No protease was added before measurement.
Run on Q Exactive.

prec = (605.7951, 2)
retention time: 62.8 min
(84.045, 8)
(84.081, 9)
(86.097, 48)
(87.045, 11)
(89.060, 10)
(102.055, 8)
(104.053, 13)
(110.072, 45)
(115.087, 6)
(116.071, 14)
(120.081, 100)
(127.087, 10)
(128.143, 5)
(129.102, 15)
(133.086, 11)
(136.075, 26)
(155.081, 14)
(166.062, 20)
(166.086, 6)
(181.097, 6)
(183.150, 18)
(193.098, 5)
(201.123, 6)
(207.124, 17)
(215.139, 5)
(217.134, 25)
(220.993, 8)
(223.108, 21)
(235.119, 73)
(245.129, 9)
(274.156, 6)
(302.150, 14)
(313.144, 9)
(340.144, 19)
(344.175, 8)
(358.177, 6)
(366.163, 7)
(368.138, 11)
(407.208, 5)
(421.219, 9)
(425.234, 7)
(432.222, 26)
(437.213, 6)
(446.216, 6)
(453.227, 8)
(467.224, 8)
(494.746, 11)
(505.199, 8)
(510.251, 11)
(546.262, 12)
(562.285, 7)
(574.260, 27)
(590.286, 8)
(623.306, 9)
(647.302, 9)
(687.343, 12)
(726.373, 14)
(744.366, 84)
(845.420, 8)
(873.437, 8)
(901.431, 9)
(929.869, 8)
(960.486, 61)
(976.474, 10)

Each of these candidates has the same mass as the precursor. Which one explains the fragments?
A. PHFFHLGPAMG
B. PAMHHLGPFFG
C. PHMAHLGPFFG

C
Count the b and y ions that match: 2 for A, 8 for B and 12 for C.

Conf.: 99%
Marked peaks:
  120.08 imm. F
  744.37 b7
  235.12 b2
  86.10 imm. L/I
  110.07 imm. H
  574.26 b5
  217.13 int PF-CO
  223.11 y2
  340.14 int HMA
  207.12 a2
  302.15 int GPF
  155.08 int GP
  104.05 imm. M
  546.26 a5
  687.34 b6
  494.75 b9(2+)
  127.09 int GP-CO
  976.47 y9
  421.22 b8(2+)
  245.13 int PF
  344.18 b6(2+)
  453.23 int MAHL
  467.22 y4
  845.42 y8
  366.16 b3